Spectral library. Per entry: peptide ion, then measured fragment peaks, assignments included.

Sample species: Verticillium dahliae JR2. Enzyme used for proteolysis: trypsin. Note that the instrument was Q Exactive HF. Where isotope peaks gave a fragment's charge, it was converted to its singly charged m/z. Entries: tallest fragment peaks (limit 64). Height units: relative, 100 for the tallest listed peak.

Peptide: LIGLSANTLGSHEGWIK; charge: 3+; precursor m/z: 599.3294
<pre>
129.103 : 15% [y1-H2O]
130.086 : 6% [y1-NH3]
131.082 : 3% [internal SA-CO]
136.076 : 5%
143.118 : 22% [internal IG-CO]
147.113 : 17% [y1]
159.077 : 3% [internal SA]
159.092 : 3% [imm W]
169.134 : 3%
171.113 : 16% [internal IG]
186.089 : 3% [internal AN]
187.144 : 3% [internal TL-CO]
197.129 : 5% [internal TL-H2O]
199.161 : 5%
199.181 : 100% [a2]
215.139 : 4% [internal TL]
217.134 : 4%
227.176 : 25% [b2]
232.141 : 20%
232.163 : 3%
233.166 : 3%
240.135 : 17% [internal GLS-H2O]
245.128 : 4%
249.123 : 12%
258.145 : 6% [internal GLS]
260.198 : 12% [y2]
273.119 : 5% [internal SAN]
277.118 : 15%
284.197 : 22% [b3]
311.172 : 10% [internal NTL-H2O]
316.168 : 3%
329.182 : 3% [internal NTL]
356.156 : 5%
369.287 : 3%
452.227 : 3%
503.297 : 12% [y4]
520.289 : 3%
537.316 : 37%
632.344 : 6% [y5]
651.407 : 3%
654.264 : 10%
691.334 : 5%
707.414 : 10%
739.337 : 3%
761.343 : 3%
767.350 : 14%
769.395 : 14% [y6]
785.412 : 4% [y15^2]
800.397 : 5%
808.466 : 15%
856.434 : 6% [y7]
913.455 : 65% [y8]
921.554 : 5%
936.413 : 2%
948.441 : 3%
1026.535 : 27% [y9]
1127.577 : 19% [y10]
1167.350 : 3%
1224.592 : 3% [y11-NH3]
1241.615 : 17% [y11]
1312.627 : 2%
1348.673 : 5%
1349.143 : 4%
1452.691 : 7%
</pre>
Match probability: 99%

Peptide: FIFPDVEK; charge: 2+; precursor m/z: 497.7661
<pre>
70.066 : 10% [imm P]
72.082 : 8% [imm V]
84.045 : 1% [imm E-H2O]
84.081 : 6% [imm K-NH3]
86.097 : 52% [imm L/I]
102.055 : 2% [imm E]
103.055 : 2%
110.072 : 3%
120.081 : 100% [imm F]
129.103 : 9% [y1-H2O]
130.086 : 2% [y1-NH3]
135.376 : 1%
136.076 : 5%
147.113 : 7% [y1]
159.092 : 7%
175.119 : 4%
177.102 : 5%
185.165 : 1%
187.107 : 2% [internal DV-CO]
197.129 : 2%
201.124 : 2% [internal VE-CO]
211.502 : 1%
213.088 : 10% [internal PD]
215.101 : 1% [internal DV]
215.139 : 2%
217.133 : 4% [internal FP-CO]
229.118 : 1% [internal VE]
233.165 : 69% [a2]
245.128 : 1% [internal FP]
258.144 : 6% [y2-H2O]
261.160 : 19% [b2]
276.155 : 8% [y2]
288.203 : 7%
294.154 : 1% [y5^2]
305.160 : 1%
312.155 : 11% [internal PDV]
329.244 : 2%
360.158 : 9% [internal FPD]
375.223 : 8% [y3]
413.205 : 1%
431.231 : 8%
441.198 : 9% [internal PDVE]
459.220 : 6%
490.251 : 5% [y4]
513.321 : 1%
560.266 : 2%
567.294 : 1%
569.292 : 1% [y5-H2O]
587.305 : 34% [y5]
588.289 : 6%
680.372 : 1%
716.359 : 2% [y6-H2O]
734.374 : 32% [y6]
847.457 : 2% [y7]
</pre>
Match probability: 99%

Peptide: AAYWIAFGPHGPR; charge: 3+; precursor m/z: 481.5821
<pre>
110.072 : 7% [imm H]
115.087 : 15% [a2]
119.050 : 7%
120.081 : 21% [imm F]
129.102 : 2%
130.066 : 6%
132.081 : 7%
136.076 : 100% [imm Y]
141.102 : 1%
143.082 : 7% [b2]
155.962 : 2%
157.134 : 7% [internal IA-CO]
159.092 : 35% [imm W]
170.061 : 5%
175.119 : 7% [y1]
185.129 : 7% [internal IA]
187.087 : 8%
191.082 : 28%
191.119 : 7% [internal AF-CO]
197.130 : 2%
200.144 : 6%
207.113 : 2%
219.113 : 2% [internal AF]
227.154 : 3%
255.149 : 11% [y2-NH3]
261.125 : 2%
272.176 : 40% [y2]
282.158 : 5% [y5^2]
300.171 : 8% [internal WI]
305.119 : 2%
306.145 : 6% [b3]
310.668 : 6% [y6^2]
322.156 : 17% [internal YW-CO]
329.193 : 15% [y3]
345.223 : 1%
350.150 : 21% [internal YW]
359.203 : 2%
371.208 : 2% [internal WIA]
385.851 : 2%
466.253 : 6% [y4]
476.263 : 6% [y9^2]
563.302 : 15% [y5]
620.327 : 44% [y6]
753.366 : 2%
767.397 : 49% [y7]
835.356 : 3%
838.432 : 86% [y8]
951.517 : 25% [y9]
1120.570 : 3% [y10-NH3]
1276.248 : 2%
1349.731 : 3%
</pre>
Match probability: 99%